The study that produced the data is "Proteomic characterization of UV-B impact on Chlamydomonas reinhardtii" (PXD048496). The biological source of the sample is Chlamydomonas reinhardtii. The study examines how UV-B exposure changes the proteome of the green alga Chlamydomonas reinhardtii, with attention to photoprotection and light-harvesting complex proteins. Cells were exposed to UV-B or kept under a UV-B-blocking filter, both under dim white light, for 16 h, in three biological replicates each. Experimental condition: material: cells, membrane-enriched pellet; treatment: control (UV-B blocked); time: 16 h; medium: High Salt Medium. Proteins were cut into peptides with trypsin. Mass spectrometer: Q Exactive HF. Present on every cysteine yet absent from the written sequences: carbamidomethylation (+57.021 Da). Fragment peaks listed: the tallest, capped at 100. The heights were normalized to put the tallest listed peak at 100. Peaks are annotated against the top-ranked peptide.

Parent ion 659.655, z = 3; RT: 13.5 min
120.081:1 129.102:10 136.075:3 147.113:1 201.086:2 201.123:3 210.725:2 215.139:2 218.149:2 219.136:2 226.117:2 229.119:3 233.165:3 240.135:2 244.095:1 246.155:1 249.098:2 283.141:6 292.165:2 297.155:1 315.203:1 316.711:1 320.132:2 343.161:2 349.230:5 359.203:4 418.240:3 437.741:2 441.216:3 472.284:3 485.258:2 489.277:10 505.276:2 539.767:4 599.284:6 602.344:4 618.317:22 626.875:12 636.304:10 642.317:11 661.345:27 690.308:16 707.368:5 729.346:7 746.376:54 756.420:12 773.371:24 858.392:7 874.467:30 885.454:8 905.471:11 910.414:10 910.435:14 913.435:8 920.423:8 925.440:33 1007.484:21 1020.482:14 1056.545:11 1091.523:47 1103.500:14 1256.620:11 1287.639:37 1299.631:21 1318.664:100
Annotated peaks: 246.155: y2 +AR | 418.240: y4 +AT | 489.277: y5 +A | 618.317: y6 +E | 746.376: y7 +Q | 874.467: y8 +K | 437.741: y8²⁺ | 1287.639: y12 | 690.308: b6 | 858.392: b8 +PA | 729.346: y7-NH3 | 283.141: PAN internal | 136.075: immonium Y
Call: (-17.03)-QAYKTDPANMKQEAATAR
Conf.: high, 90%
Mods: cyclisation to pyroglutamate on the N-terminus; Elemental formula: C83H133N25O29S; Explained intensity: 28%; Bond coverage: 8 of 17; Protein match: Uncharacterized protein (CHLRE_02g095146v5, A8JEG6); Protein positions: 186-203; Species: Chlamydomonas reinhardtii; Order not shown by the fragments: Q1-D6, P7-A8, N9-M10, A15-T16, A17-R18